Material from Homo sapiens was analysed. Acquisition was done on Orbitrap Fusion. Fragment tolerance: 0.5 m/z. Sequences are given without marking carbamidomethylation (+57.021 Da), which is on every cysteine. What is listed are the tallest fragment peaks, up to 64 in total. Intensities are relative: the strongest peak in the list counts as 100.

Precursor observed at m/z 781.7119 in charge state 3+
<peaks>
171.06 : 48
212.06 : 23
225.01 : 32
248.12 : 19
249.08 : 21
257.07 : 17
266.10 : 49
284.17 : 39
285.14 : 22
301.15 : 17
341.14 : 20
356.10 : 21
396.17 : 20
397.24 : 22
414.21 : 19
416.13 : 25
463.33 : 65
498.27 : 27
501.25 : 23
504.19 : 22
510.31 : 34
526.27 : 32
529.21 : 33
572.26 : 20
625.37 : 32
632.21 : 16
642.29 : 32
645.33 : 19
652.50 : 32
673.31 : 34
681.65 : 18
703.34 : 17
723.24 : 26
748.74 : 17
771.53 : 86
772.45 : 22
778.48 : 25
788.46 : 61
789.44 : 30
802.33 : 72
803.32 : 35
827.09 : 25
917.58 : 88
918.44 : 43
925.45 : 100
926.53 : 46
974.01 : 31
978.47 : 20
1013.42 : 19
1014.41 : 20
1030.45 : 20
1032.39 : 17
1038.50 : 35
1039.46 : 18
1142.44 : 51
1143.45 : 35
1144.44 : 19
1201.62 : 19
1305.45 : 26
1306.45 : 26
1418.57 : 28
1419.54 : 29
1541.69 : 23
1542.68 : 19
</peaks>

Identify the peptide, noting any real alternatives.
VAMSHFEPNEYIHYDLLEK[Label:13C(6)15N(2)]
Chance of being right: 99%

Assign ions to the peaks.
171.06 -> b2, 266.10 -> y2-H2O, 284.17 -> y2, 397.24 -> y3, 463.33 -> y7++, 498.27 -> a5 or b9-H2O++, 510.31 -> y4, 526.27 -> b5, 625.37 -> y5, 645.33 -> a6, 652.50 -> y15+++, 673.31 -> b6, 723.24 -> y11++, 748.74 -> y18+++, 771.53 -> y12++, 778.48 -> b13++, 788.46 -> y6, 789.44 -> y6 iso1, 802.33 -> b7, 803.32 -> b7 iso1, 827.09 -> y13-H2O++, 917.58 -> b15++, 925.45 -> y7, 926.53 -> y7 iso1, 974.01 -> b16++, 978.47 -> y15++, 1013.42 -> b9, 1030.45 -> b17++, 1038.50 -> y8, 1039.46 -> y8 iso1, 1142.44 -> b10, 1143.45 -> b10 iso1, 1201.62 -> y9, 1305.45 -> b11, 1306.45 -> b11 iso1, 1418.57 -> b12, 1419.54 -> b12 iso1, 1541.69 -> y12, 1542.68 -> y12 iso1

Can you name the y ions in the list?
y2, y3, y4, y5, y6, y7, y8, y9, y11, y12, y15 and y18.

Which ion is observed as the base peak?
Identity of m/z 925.45: y7 - the last 7 residues (HYDLLEK), charge 1+.

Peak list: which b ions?
b2, b5, b6, b7, b9, b10, b11, b12, b13, b15, b16 and b17.